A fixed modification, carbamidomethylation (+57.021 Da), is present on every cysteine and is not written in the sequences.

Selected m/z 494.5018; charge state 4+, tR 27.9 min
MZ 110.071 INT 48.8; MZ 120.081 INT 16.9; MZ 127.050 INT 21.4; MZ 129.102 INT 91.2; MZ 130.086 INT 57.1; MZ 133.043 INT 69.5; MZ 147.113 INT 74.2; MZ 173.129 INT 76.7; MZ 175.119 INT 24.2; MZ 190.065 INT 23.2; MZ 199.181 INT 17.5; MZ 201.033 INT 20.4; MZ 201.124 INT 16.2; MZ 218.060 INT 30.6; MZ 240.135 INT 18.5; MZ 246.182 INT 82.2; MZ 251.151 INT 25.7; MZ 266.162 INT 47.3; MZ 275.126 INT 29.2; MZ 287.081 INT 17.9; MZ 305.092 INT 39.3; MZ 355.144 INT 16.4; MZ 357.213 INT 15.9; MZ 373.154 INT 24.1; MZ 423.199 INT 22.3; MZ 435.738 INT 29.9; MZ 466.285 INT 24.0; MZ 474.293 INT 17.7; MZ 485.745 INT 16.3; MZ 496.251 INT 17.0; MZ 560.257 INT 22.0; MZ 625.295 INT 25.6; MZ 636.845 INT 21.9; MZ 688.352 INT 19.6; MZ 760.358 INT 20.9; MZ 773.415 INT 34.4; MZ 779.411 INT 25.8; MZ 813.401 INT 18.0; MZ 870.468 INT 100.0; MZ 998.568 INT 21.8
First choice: CGSLGN[+0.9840]IHHKPGGGQVEVK
Confidence: confident, 99%
Competing matches: none close
Mods: deamidation on N6
Formula: C83H135N27O27S
Calculated mass: 1973.9741 Da
Bonds covered: 10 of 18
Protein's organism: Homo sapiens
Measured neutral mass: 1973.978 Da
What each peak is:
ion	m/z
y1	147.113
y2	246.182
y4	474.293
y8	773.415
y9	870.468
y9(2+)	435.738
y10	998.568
y12(2+)	636.845
y15(2+)	779.411
b2	218.060
b3	305.092
y1-18	129.102
y1-17	130.086
y3-18	357.213
b3-18	287.081
a1	133.043
a2	190.065
int. SL-28	173.129
int. SL	201.124
int. IH	251.151
int. HK	266.162
int. HH	275.126
int. GN[+0.9840]IH	423.199
int. PGGGQV	496.251
imm(H)	110.071

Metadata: The sample analysed here came from Homo sapiens. Conditions of this sample: clinical group: histologically normal; time: adult; material: frontal cortex; extract: basic reversed-phase peptide fractionation; method: basic reversed-phase fractionation, LTQ Orbitrap Elite; fraction: 24. Digested with trypsin. Fragmentation was done with HCD.